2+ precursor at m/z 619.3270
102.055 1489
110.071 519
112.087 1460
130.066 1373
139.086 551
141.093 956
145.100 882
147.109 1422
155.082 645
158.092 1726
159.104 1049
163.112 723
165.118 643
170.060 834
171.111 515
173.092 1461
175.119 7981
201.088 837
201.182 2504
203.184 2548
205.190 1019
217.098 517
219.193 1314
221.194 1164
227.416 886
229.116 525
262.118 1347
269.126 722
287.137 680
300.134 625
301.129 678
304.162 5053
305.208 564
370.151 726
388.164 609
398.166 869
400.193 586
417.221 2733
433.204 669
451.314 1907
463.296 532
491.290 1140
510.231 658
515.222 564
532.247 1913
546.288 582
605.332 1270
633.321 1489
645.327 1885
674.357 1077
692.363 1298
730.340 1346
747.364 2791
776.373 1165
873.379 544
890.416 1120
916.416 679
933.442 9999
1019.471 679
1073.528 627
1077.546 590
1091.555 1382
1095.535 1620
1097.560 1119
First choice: (itraq8)-WNSIEER [very strong, 99%]
Modified residues: an iTRAQ 8-plex tag on the N-terminus; Chemical formula: C47[13C]7H84N15[15N]O17; Cleavages seen: 6 of 6; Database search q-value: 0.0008; Protein match: E3 ubiquitin-protein ligase CHIP (STUB1, A0A452E6Z8); Protein positions: 147-153; Stretches of unproven order: none
Identified fragments: y1 at 175.119; y2 at 304.162; y3 at 433.204; y4 at 546.288; y5 at 633.321; y6 at 747.364; b1 at 491.290; b2 at 605.332; b3 at 692.363; y1-NH3 at 158.092; y2-NH3 at 287.137; y6-NH3 at 730.340; b3-H2O at 674.357; a1 at 463.296; immonium E at 102.055; immonium R-NH3 at 112.087

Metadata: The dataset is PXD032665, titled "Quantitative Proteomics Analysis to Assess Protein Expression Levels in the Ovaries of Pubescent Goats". Sample from Capra hircus. The sample: strain: Anhui white goat; material: ovary; itraq mix: prepubertal and pubertal ovaries. Proteolytic enzyme: trypsin. MS instrument: Q Exactive HF.